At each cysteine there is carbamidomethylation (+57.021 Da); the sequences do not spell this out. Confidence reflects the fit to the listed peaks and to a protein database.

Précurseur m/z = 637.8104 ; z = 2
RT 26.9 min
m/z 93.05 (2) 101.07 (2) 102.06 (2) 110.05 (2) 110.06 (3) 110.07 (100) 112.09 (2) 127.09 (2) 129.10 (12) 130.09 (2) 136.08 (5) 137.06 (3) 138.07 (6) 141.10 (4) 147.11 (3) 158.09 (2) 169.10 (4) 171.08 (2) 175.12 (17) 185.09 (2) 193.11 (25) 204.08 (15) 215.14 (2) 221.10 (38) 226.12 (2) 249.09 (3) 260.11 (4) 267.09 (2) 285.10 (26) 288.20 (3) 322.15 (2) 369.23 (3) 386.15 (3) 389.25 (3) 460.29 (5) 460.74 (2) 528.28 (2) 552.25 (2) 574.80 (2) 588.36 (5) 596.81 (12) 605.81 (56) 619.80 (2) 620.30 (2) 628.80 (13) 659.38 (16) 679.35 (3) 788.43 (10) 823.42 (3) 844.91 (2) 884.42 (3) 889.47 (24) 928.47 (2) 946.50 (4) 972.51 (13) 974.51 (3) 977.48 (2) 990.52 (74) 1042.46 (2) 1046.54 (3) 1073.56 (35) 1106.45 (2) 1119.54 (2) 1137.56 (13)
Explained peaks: 175.12 y1 | 288.20 y2 | 389.25 y3 | 460.29 y4 | 659.38 y6 | 788.43 y7 | 889.47 y8 | 990.52 y9 | 1137.56 y10 | 285.10 b2 | 386.15 b3 | 158.09 y1-NH3 | 972.51 y9-H2O | 1073.56 y10-CH4SO | 1119.54 y10-H2O | 221.10 b2-CH4SO | 267.09 b2-H2O | 322.15 b3-CH4SO | 605.81 precursor-CH4SO++ | 628.80 precursor-H2O++ | 215.14 internal TI | 249.09 internal M[Oxidation]T | 101.07 imm Q | 102.06 imm E | 110.07 imm H | 112.09 imm R-NH3
Interpretation: HM[Oxidation]TTEAQATIR
Posterior probability: 99%
Mods: oxidation on M2; Formula: C51H87N17O19S; Mass error: -1.8 ppm; Backbone bonds with an ion: 9 of 10; Protein: BPI fold-containing family B member 1 (BPIFB1, Q8TDL5); Position in protein: 132-142; Organism: Homo sapiens; Precursor neutral mass: 1273.606 Da

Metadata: Biological source: Homo sapiens. Conditions of this sample: material: lung tissue; clinical group: lung adenocarcinoma tumor; method: nanoLC-MS/MS, Q Exactive Plus, data-dependent, label-free. Fragmented by HCD.